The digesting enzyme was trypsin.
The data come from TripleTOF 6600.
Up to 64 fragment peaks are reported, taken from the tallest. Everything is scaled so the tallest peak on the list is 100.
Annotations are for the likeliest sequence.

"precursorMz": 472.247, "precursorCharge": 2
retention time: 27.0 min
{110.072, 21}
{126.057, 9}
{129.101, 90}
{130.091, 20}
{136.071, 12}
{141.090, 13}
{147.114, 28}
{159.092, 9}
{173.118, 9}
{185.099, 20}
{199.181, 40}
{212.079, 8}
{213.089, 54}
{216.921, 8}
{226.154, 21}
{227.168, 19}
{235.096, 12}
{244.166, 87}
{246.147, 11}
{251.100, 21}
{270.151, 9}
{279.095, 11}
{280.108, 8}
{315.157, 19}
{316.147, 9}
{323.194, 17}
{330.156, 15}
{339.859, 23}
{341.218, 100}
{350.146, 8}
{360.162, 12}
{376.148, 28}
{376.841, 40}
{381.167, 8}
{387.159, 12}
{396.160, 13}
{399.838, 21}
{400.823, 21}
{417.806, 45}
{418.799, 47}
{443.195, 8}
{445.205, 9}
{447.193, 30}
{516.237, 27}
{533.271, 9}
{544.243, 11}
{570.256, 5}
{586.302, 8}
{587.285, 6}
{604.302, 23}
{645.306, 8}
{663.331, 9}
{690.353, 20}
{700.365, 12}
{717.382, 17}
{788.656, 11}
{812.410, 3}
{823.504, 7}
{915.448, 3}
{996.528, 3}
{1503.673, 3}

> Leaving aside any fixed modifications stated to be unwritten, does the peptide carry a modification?
No, there is none to report.

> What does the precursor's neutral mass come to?
942.479 Da. Working: subtract the proton mass 1.00728 from the m/z, then multiply by 2.

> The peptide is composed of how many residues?
It contains 9 residues.

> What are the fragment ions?
341.218	y(3)
129.101	a(2)
244.166	y(2)
147.114	y(1)
376.148	internal-PDY
226.154	a(3)
690.353	y(6)
544.243	internal-PDYAP

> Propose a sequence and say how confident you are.
GVPDYAPPK (high)